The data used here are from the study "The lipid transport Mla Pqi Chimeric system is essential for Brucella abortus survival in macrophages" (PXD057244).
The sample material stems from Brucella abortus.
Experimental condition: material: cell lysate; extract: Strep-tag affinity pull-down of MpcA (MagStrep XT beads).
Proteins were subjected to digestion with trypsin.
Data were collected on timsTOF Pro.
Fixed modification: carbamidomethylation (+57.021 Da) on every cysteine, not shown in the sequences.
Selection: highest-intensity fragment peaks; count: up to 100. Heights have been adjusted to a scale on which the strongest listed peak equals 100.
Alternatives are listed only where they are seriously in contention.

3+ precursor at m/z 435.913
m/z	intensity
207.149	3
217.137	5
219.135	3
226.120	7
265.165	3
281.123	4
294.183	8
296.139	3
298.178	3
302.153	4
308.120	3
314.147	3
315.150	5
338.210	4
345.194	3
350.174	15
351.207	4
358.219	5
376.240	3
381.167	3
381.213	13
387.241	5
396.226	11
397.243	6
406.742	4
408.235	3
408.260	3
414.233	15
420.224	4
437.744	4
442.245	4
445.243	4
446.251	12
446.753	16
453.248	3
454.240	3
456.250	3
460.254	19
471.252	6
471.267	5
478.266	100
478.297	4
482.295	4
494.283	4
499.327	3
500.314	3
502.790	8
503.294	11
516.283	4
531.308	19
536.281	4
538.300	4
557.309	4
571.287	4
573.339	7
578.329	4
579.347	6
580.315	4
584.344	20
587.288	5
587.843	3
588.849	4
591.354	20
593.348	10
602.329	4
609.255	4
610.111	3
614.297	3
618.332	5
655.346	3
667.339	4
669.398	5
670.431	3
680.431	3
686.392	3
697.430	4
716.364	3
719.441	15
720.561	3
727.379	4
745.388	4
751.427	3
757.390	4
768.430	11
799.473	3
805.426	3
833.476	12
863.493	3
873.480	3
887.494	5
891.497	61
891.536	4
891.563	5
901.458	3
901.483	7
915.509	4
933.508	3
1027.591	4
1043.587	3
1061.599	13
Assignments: y2 (294.183), y3 (381.213), y4 (478.266), y5 (591.354), y6 (719.441), y8 (891.497), y8^2 (446.251), y9^2 (502.790), y10 (1061.599), y10^2 (531.308), y11^2 (587.843), b3 (302.153), b6 (587.288), b11^2 (580.315), y4-H2O (460.254), y5-H2O (573.339), y8-H2O (873.480), y8-NH3^2 (437.744), y9-NH3^2 (494.283), y10-H2O (1043.587), b5-H2O (454.240), a2 (217.137), int(LPS) (298.178), int(IGDK) (414.233), int(LPSF) (445.243)
Suggested sequence: MLGIGDKLPSFK
Certainty: almost certain
Formula: C60H100N14O16S; Calculated mass: 1304.7162 Da; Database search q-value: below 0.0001; Species: Brucella abortus; Precursor neutral mass: 1304.717 Da